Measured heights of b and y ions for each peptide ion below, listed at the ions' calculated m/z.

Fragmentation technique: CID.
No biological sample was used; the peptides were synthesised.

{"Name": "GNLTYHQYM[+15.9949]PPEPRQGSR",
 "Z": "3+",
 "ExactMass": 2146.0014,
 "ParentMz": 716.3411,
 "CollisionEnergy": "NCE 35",
 "msms": [[285.156, 270, "b3"], [350.696, 3242, "y6++"], [386.203, 540, "b4"], [447.231, 270, "y4"], [463.744, 270, "y8++"], [512.270, 3647, "y9++"], [549.267, 270, "b5"], [585.788, 1351, "y10++"], [603.332, 270, "y5"], [611.271, 405, "b10++"], [659.798, 2297, "b11++"], [667.320, 4595, "y11++"], [686.326, 2433, "b6"], [700.385, 1621, "y6"], [731.349, 2837, "y12++"], [799.878, 10000, "y13++"], [814.384, 1081, "b7"], [850.896, 811, "b14++"], [881.410, 4729, "y14++"], [931.934, 3379, "y15++"], [943.436, 135, "b16++"], [977.448, 405, "b8"], [988.476, 540, "y16++"], [1023.533, 270, "y9"], [1124.483, 676, "b9"], [1447.631, 405, "b12"]]}

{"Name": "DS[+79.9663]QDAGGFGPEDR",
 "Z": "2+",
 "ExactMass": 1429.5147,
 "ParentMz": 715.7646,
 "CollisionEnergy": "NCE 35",
 "msms": [[290.146, 600, "y2"], [411.091, 200, "b3"], [419.188, 100, "y3"], [453.209, 200, "y9++"], [510.723, 300, "y10++"], [516.241, 2700, "y4"], [526.118, 900, "b4"], [573.263, 10000, "y5"], [574.752, 2700, "y11++"], [597.155, 600, "b5"], [654.177, 400, "b6"], [658.251, 5801, "y12++"], [720.331, 500, "y6"], [777.353, 2400, "y7"], [834.374, 6899, "y8"], [858.267, 800, "b8"], [905.411, 2100, "y9"], [915.288, 400, "b9"], [1020.438, 1100, "y10"], [1141.383, 400, "b11"], [1256.410, 300, "b12"]]}

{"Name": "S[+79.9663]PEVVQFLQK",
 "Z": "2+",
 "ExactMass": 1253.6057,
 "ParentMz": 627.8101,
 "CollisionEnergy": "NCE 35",
 "msms": [[265.058, 600, "b2"], [275.171, 700, "y2"], [332.195, 200, "y5++"], [381.729, 300, "y6++"], [388.255, 1300, "y3"], [394.101, 1400, "b3"], [431.263, 300, "y7++"], [493.169, 3501, "b4"], [495.785, 1000, "y8++"], [535.324, 3501, "y4"], [544.311, 1300, "y9++"], [592.238, 3101, "b5"], [663.382, 4199, "y5"], [720.296, 800, "b6"], [762.451, 10000, "y6"], [861.519, 3201, "y7"], [867.365, 600, "b7"], [980.449, 700, "b8"], [990.562, 300, "y8"], [1087.615, 100, "y9"], [1108.507, 900, "b9"]]}

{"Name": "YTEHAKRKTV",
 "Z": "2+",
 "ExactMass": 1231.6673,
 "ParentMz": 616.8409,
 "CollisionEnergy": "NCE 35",
 "msms": [[265.118, 600, "b2"], [347.229, 1100, "y3"], [394.161, 300, "b3"], [420.264, 7402, "y7++"], [443.730, 300, "b7++"], [484.785, 4399, "y8++"], [503.330, 3701, "y4"], [507.778, 10000, "b8++"], [531.220, 1899, "b4"], [535.309, 200, "y9++"], [558.301, 7998, "b9++"], [602.257, 3701, "b5"], [631.425, 3401, "y5"], [702.462, 5801, "y6"], [730.352, 1300, "b6"], [839.521, 3201, "y7"], [886.453, 1200, "b7"], [968.564, 1000, "y8"], [1014.548, 600, "b8"], [1069.611, 100, "y9"]]}

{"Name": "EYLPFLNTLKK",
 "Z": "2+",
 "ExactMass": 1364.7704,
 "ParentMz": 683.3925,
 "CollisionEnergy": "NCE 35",
 "msms": [[275.208, 500, "y2"], [293.113, 2000, "b2"], [358.737, 300, "y6++"], [388.292, 700, "y3"], [406.197, 1100, "b3"], [480.797, 7402, "y8++"], [503.250, 200, "b4"], [537.340, 3201, "y9++"], [603.382, 2500, "y5"], [610.340, 100, "b10++"], [618.871, 300, "y10++"], [650.318, 500, "b5"], [716.466, 1200, "y6"], [763.403, 600, "b6"], [863.535, 500, "y7"], [960.588, 10000, "y8"], [978.493, 100, "b8"], [1073.672, 700, "y9"], [1219.672, 400, "b10"]]}

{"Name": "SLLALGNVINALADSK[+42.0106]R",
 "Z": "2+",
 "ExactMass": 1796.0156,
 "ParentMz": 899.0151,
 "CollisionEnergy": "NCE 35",
 "msms": [[314.207, 300, "b3"], [345.224, 500, "y2"], [385.245, 700, "b4"], [432.257, 2700, "y3"], [498.329, 800, "b5"], [547.283, 5498, "y4"], [555.350, 400, "b6"], [618.321, 8101, "y5"], [669.393, 300, "b7"], [706.896, 900, "y13++"], [731.405, 3899, "y6"], [742.415, 1700, "y14++"], [768.461, 3899, "b8"], [798.957, 1000, "y15++"], [802.442, 2600, "y7"], [881.545, 2900, "b9"], [916.485, 7002, "y8"], [995.588, 900, "b10"], [1029.569, 10000, "y9"], [1066.625, 2600, "b11"], [1128.637, 1700, "y10"], [1179.710, 2900, "b12"], [1242.680, 2100, "y11"], [1250.747, 2800, "b13"], [1299.702, 6299, "y12"], [1365.774, 1400, "b14"], [1412.786, 1400, "y13"], [1452.806, 400, "b15"], [1483.823, 300, "y14"], [1622.911, 500, "b16"]]}

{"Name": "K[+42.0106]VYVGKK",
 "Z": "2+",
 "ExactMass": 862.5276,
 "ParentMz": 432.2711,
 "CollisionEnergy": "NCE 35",
 "msms": [[147.113, 1100, "y1"], [216.152, 100, "y4++"], [266.660, 100, "b4++"], [270.181, 3101, "b2"], [275.208, 300, "y2"], [297.684, 100, "y5++"], [332.229, 2000, "y3"], [359.218, 200, "b6++"], [532.313, 1801, "b4"], [589.334, 800, "b5"], [594.361, 10000, "y5"], [693.429, 1000, "y6"], [717.429, 800, "b6"]]}

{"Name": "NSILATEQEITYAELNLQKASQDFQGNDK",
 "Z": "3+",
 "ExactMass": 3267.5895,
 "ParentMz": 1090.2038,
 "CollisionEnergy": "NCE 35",
 "msms": [[315.166, 400, "b3"], [428.250, 400, "b4"], [433.204, 100, "y4"], [499.287, 200, "b5"], [555.247, 100, "y10++"], [600.335, 300, "b6"], [619.294, 300, "y11++"], [683.323, 200, "y12++"], [708.331, 800, "y6"], [729.378, 300, "b7"], [796.887, 600, "y14++"], [823.358, 400, "y7"], [853.429, 500, "y15++"], [857.436, 200, "b8"], [917.950, 1100, "y16++"], [951.417, 300, "y8"], [953.469, 1300, "y17++"], [986.479, 700, "b9"], [1035.000, 1600, "y18++"], [1038.449, 500, "y9"], [1080.563, 300, "b19++"], [1099.563, 100, "b10"], [1109.486, 800, "y10"], [1116.081, 200, "b20++"], [1142.066, 700, "y20++"], [1159.597, 100, "b21++"], [1200.611, 400, "b11"], [1206.588, 1899, "y21++"], [1223.627, 200, "b22++"], [1237.581, 600, "y11"], [1270.617, 3701, "y22++"], [1335.138, 4399, "y23++"], [1354.674, 200, "b24++"], [1363.674, 300, "b12"], [1365.639, 100, "y12"], [1385.662, 8301, "y24++"], [1418.704, 500, "b25++"], [1421.181, 10000, "y25++"], [1434.711, 500, "b13"], [1447.214, 100, "b26++"], [1477.723, 8301, "y26++"], [1478.723, 5298, "y13"], [1534.265, 300, "y27++"], [1561.749, 200, "b28++"], [1563.754, 200, "b14"]]}

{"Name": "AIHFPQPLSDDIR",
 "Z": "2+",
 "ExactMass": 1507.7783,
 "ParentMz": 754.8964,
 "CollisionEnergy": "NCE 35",
 "msms": [[288.203, 1600, "y2"], [322.187, 2300, "b3"], [403.230, 200, "y3"], [469.256, 2100, "b4"], [594.306, 400, "y10++"], [605.289, 200, "y5"], [662.836, 3401, "y11++"], [694.367, 600, "b6"], [718.373, 200, "y6"], [719.378, 200, "y12++"], [815.426, 900, "y7"], [904.504, 200, "b8"], [943.484, 300, "y8"], [1040.537, 10000, "y9"], [1106.563, 300, "b10"], [1187.605, 2300, "y10"], [1221.590, 2500, "b11"], [1334.674, 100, "b12"]]}

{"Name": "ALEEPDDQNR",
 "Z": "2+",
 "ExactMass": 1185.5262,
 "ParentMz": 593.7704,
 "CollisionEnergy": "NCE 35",
 "msms": [[185.128, 500, "b2"], [289.162, 300, "y2"], [314.171, 900, "b3"], [372.667, 2100, "y6++"], [417.220, 300, "y3"], [437.188, 300, "y7++"], [443.214, 2900, "b4"], [501.710, 1801, "y8++"], [532.247, 400, "y4"], [540.266, 200, "b5"], [558.252, 300, "y9++"], [647.274, 100, "y5"], [655.293, 200, "b6"], [744.327, 10000, "y6"], [770.320, 200, "b7"], [873.370, 2300, "y7"], [898.379, 200, "b8"], [1002.412, 1400, "y8"]]}